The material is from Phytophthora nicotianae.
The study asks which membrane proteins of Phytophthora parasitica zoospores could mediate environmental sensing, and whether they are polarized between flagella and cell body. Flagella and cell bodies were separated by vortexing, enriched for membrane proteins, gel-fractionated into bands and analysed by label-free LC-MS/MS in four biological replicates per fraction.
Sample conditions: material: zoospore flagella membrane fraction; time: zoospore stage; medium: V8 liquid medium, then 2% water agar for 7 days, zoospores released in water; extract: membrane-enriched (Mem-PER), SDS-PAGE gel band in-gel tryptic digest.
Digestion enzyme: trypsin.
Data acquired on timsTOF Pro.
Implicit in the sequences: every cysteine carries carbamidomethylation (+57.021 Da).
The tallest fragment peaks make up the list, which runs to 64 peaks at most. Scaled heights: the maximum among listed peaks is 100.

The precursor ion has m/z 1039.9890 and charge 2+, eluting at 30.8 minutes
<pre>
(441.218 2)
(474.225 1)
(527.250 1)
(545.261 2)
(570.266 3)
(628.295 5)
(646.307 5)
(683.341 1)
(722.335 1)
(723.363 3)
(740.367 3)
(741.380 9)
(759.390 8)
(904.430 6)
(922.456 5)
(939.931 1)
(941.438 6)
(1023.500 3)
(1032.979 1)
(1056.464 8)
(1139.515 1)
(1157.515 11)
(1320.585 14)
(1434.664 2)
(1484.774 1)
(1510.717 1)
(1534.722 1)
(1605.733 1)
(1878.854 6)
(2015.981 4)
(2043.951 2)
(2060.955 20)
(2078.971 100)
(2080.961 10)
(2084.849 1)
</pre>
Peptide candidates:
1. SIASDATLYTDSNGLEFM[Oxidation]K (prob. 99%)
Calculated mass: 2077.9514 Da | Precursor mass error: +5.8 ppm | Order not fixed by the main ion series: S1-I2, A3-D5, S12-N13, F17-K19
Fragment matches: [(2078.971, "prec"), (1320.585, "y11"), (1157.515, "y10"), (741.380, "b8-18"), (1056.464, "y9"), (759.390, "b8"), (904.430, "b9-18"), (941.438, "y8"), (1878.854, "y17"), (628.295, "b7-18"), (646.307, "b7"), (922.456, "b9"), (570.266, "y4"), (1023.500, "b10"), (740.367, "y6"), (441.218, "y3"), (545.261, "b6"), (474.225, "b5"), (527.250, "b6-18"), (939.931, "y17^2"), (1534.722, "y13"), (1605.733, "y14"), (683.341, "y5"), (1139.515, "y10-18")]